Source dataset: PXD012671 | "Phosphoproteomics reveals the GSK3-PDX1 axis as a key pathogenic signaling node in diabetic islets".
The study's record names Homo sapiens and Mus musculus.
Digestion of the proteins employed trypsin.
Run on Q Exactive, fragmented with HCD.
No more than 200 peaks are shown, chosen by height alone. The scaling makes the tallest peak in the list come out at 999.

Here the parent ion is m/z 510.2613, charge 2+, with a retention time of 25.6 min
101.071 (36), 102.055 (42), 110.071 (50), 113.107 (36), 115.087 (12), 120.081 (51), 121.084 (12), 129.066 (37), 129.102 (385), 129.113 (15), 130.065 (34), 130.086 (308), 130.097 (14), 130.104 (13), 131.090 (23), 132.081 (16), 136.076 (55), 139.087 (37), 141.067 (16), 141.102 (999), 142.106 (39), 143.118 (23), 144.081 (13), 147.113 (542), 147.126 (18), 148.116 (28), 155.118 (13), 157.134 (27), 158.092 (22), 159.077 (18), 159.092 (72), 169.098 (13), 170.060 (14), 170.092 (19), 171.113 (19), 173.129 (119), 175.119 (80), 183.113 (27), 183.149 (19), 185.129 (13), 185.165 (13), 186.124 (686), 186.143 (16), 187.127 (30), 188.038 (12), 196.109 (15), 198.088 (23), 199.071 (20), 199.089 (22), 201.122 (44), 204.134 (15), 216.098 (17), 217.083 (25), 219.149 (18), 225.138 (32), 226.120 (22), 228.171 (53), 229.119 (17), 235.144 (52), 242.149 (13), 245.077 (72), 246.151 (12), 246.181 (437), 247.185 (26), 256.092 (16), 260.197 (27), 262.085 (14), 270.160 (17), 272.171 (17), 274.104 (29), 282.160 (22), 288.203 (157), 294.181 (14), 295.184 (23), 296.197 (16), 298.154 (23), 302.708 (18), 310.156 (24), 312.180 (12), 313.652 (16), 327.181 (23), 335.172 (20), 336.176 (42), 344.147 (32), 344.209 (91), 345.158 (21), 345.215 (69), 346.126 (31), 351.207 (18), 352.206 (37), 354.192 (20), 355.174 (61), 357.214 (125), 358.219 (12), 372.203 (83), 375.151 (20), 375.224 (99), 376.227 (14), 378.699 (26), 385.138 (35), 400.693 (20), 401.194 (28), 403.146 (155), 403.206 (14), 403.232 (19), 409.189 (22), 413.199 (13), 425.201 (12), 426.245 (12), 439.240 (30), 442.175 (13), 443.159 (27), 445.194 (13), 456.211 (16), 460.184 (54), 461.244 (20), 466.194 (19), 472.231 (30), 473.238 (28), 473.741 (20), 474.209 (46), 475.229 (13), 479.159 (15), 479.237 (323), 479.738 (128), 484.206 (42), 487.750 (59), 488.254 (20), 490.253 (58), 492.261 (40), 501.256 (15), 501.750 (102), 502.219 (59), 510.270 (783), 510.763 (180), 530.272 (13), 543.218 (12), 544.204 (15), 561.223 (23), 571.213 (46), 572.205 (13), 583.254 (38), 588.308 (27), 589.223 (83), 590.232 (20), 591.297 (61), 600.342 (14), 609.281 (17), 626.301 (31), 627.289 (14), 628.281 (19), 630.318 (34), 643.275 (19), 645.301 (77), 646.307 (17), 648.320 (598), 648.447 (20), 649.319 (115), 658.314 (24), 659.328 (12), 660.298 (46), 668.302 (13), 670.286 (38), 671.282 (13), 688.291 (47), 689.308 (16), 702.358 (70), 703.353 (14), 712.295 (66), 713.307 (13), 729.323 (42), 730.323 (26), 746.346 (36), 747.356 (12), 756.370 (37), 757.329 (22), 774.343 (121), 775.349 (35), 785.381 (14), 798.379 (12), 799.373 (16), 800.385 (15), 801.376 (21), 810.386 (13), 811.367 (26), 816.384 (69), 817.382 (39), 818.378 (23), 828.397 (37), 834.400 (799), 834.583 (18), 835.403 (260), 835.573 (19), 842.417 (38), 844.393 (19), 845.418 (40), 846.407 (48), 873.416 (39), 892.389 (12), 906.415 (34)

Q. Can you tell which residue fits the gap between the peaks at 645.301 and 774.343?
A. Observed 129.042, residue mass 129.043, matched to glutamate (E).

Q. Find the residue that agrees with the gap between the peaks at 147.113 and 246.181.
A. The gap equals 99.068 and corresponds to valine (V), which has a residue mass of 99.068.

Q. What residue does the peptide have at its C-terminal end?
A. K (lysine).

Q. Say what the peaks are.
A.
  102.055 imm. E
  129.102 y1-H2O
  130.086 y1-NH3
  131.090 y1-NH3 isotope
  141.067 internal-GT-H2O
  147.113 y1
  148.116 y1 isotope
  159.077 internal-GT
  159.092 imm. W
  186.124 b1
  187.127 b1 isotope
  199.071 internal-TD-H2O
  201.122 internal-EV-CO
  217.083 internal-TD
  228.171 y2-H2O
  229.119 internal-EV
  245.077 internal-DE
  246.181 y2
  247.185 y2 isotope
  256.092 internal-GTD-H2O
  274.104 internal-GTD
  344.147 internal-DEV
  344.209 a2
  345.158 internal-WGT
  346.126 internal-TDE
  354.192 b2-H2O
  355.174 b2-NH3
  357.214 y3-H2O
  358.219 y3-H2O isotope
  372.203 b2
  375.224 y3
  376.227 y3 isotope
  403.146 internal-GTDE
  409.189 y7-NH3 2+
  445.194 internal-TDEV
  460.184 internal-WGTD
  490.253 y4
  501.256 p-H2O 2+
  501.750 p-NH3 2+
  530.272 b4
  591.297 y5
  627.289 b5-H2O
  645.301 b5
  646.307 b5 isotope
  648.320 y6
  649.319 y6 isotope
  746.346 a6
  747.356 a6 isotope
  774.343 b6
  775.349 b6 isotope
  816.384 y7-H2O
  817.382 y7-H2O isotope
  818.378 y7-H2O 2nd isotope
  834.400 y7
  835.403 y7 isotope
  845.418 a7
  873.416 b7

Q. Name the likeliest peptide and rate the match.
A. [Carbamidomethyl]-KWGTDEVK (90%)

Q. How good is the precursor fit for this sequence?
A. That is an error of -0.3 ppm, since the calculated m/z is 510.2615.